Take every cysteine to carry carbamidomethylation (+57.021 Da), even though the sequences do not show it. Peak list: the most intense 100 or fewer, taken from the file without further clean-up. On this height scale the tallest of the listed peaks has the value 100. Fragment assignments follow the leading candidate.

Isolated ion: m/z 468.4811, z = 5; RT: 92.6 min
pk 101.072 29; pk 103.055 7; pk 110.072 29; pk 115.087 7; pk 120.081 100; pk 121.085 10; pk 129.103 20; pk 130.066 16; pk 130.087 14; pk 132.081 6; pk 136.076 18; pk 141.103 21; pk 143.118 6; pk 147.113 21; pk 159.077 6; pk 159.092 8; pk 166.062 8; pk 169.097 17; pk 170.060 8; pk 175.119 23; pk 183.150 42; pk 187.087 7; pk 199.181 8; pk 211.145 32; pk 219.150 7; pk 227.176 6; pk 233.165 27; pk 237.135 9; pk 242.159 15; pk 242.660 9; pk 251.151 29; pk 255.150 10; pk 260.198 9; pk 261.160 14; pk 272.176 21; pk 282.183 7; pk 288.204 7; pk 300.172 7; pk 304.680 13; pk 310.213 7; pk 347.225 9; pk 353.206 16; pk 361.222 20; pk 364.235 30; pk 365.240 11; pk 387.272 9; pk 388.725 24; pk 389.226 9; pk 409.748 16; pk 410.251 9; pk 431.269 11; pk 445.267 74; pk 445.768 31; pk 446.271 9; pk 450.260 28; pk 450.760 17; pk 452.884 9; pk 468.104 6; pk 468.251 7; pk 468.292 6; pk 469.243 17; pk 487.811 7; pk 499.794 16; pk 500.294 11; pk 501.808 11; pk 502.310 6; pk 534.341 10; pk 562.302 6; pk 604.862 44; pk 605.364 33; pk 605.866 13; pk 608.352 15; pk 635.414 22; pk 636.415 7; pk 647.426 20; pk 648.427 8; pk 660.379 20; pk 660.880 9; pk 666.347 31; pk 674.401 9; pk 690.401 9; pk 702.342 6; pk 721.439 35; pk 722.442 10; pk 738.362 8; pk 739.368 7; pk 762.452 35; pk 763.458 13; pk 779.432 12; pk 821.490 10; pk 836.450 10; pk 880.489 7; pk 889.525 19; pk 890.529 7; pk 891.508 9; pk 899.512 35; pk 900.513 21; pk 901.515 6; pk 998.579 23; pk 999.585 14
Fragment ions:
y1	175.119
y2	288.204
y3	387.272
y4	534.341
y5	647.426
y6	762.452
y7	899.512
y7^2	450.260
y8	998.579
y8^2	499.794
y10^2	604.862
b6	608.352
b6^2	304.680
b7	721.439
b7^2	361.222
b8^2	409.748
b9	889.525
b9^2	445.267
b10^2	501.808
y11-17^2	660.379
b3-17	282.183
b3-18^2	141.103
internal-PA	169.097
internal-IP-28	183.150
internal-IP	211.145
internal-LF-28	233.165
internal-VH	237.135
internal-LF	261.160
internal-PIV	310.213
internal-PIVHD	562.302
imm. Q	101.072
imm. H	110.072
imm. F	120.081
imm. F M+1	121.085
b8^2 M+1	410.251
b9^2 M+1	445.768
b9^2 M+2	446.271
y7^2 M+1	450.760
y8^2 M+1	500.294
b10^2 M+1	502.310
y10^2 M+1	605.364
y10^2 M+2	605.866
y5 M+1	648.427
y11-17^2 M+1	660.880
b7 M+1	722.442
y6 M+1	763.458
b9 M+1	890.529
y7 M+1	900.513
y7 M+2	901.515
y8 M+1	999.585
Leading candidate: KAVTHAIPALQPIVHDLFVLR - 99%
PTMs: none
Calculated monoisotopic mass: 2337.3685 Da
Explained intensity: 64%
Bond coverage: 14 of 20
Species: Homo sapiens
Precursor neutral mass: 2337.369 Da
Residues whose order the peaks leave open: K1-A6, P12-I13

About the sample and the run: The material is from Homo sapiens. Recorded for this sample: material: bladder tissue; method: LC-MS/MS, Q Exactive HF. Enzyme used for proteolysis: trypsin. Fragmentation technique: HCD.